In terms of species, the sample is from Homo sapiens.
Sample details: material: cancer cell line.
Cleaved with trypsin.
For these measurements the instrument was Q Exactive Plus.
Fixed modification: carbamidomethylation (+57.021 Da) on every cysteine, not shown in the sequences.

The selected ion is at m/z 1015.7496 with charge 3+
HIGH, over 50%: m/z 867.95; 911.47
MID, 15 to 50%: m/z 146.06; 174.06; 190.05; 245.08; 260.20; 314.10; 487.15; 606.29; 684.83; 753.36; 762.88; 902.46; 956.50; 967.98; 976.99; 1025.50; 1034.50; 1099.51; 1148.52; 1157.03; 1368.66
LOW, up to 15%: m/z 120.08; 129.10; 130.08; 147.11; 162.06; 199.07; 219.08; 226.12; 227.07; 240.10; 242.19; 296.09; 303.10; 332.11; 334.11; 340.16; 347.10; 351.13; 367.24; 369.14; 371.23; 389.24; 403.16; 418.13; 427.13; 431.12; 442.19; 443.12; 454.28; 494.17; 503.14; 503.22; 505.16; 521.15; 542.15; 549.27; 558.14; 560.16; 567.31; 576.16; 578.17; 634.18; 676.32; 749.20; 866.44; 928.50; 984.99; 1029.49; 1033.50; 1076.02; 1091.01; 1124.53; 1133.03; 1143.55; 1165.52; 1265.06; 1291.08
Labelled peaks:
147.11: y1
260.20: y2
389.24: y3
549.27: y4
606.29: y5
753.36: y6
866.44: y7
1143.55: y9
1368.66: y11
684.83: y11²⁺
762.88: y12²⁺
867.95: y14²⁺
911.47: y15²⁺
976.99: y16²⁺
1034.50: y17²⁺
174.06: b1
303.10: b2
418.13: b3
129.10: y1-H2O
130.08: y1-NH3
242.19: y2-H2O
371.23: y3-H2O
676.32: y11-NH3²⁺
902.46: y15-H2O²⁺
967.98: y16-H2O²⁺
1025.50: y17-H2O²⁺
1091.01: y18-H2O²⁺
1148.52: y19-H2O²⁺
487.15: b4-H3PO4
634.18: b5-H3PO4
146.06: a1
219.08: internal-MS
226.12: internal-PQ
227.07: internal-ED-H2O
245.08: internal-ED
334.11: internal-DMS
340.16: internal-PQN
347.10: internal-GCE
367.24: internal-PLR
403.16: internal-CEL
454.28: internal-SPLR
503.22: internal-PQNY
120.08: immonium F
First choice: [Acetyl]-MEDS[Phospho]M[Oxidation]DMDMSPLRPQNYLFGCELK
Confidence in the match: 0.55
Runners-up: [Acetyl]-MEDSMDM[Oxidation]DMS[Phospho]PLRPQNYLFGCELK, 0.25; [Acetyl]-MEDS[Phospho]MDM[Oxidation]DMSPLRPQNYLFGCELK, 0.15
The peaks do not settle the modification site.
From protein: Nucleophosmin (NPM1, P06748); Residues: 1-24; Measured neutral mass: 3044.227 Da